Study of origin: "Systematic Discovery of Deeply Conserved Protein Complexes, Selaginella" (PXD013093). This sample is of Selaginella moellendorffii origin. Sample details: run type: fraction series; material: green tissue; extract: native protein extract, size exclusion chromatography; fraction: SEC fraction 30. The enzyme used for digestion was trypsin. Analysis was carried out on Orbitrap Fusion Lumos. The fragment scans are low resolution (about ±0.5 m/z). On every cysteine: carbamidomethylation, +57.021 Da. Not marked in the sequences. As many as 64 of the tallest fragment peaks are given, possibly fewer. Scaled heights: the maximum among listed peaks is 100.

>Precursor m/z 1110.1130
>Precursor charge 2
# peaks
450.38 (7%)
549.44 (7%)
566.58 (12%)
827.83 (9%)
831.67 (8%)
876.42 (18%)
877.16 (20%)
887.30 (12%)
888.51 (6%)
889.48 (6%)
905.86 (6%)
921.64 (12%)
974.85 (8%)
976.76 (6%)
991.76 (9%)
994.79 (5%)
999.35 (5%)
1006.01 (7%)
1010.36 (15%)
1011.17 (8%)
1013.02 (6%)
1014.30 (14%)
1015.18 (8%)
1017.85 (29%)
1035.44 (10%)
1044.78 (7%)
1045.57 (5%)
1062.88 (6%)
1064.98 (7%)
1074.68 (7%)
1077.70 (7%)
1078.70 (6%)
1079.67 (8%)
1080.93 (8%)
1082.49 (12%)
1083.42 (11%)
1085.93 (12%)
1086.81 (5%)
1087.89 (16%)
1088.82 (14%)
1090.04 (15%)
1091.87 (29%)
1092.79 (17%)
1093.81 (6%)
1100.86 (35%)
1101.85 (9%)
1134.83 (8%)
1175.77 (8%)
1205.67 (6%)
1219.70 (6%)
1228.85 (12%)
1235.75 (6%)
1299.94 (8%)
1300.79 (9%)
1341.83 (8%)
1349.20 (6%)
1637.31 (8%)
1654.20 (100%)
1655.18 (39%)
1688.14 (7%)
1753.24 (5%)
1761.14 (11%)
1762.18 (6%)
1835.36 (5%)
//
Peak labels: y15 at 1654.20 | y15 13C at 1655.18 | y10 at 1100.86 | a11 at 1091.87 | y19 2+ at 1017.85 | y16 2+ at 877.16 | y11 at 1228.85 | b6 at 566.58 | y15 2+ at 827.83 | b10 at 991.76 | y12 at 1341.83 | b10-NH3 at 974.85 | y7 at 831.67 | b5-NH3 at 450.38 | b17 at 1688.14 | b6-NH3 at 549.44 | y16 at 1753.24 | b18 at 1835.36
Call: ANPLAVPTNLQPGDSIVFPIR
Match confidence: 99%
Molecular formula: C101H163N27O29; Calculated monoisotopic mass: 2218.2110 Da; Precursor mass error: +0.2 ppm; Cleavages seen: 9 of 20; Observed mass: 2218.211 Da